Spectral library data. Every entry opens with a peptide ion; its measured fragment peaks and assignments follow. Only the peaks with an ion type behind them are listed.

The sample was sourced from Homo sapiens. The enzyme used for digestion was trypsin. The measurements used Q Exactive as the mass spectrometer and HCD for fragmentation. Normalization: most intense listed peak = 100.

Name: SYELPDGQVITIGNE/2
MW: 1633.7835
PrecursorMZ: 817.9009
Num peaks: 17
136.075 29 immonium Y
148.059 12 y1
223.107 100 a2
245.076 13 y2-NH3
251.102 70 b2
262.102 14 y2
270.107 12 internal-PDG
285.154 11 internal-GQV
302.096 15 y3-NH3
319.124 19 y3
380.144 65 b3
398.165 51 internal-PDGQ
497.233 42 internal-PDGQV
533.256 10 y5
610.320 29 internal-PDGQVI
890.384 11 b8
989.458 12 b9
Estimated confidence: very strong, 99%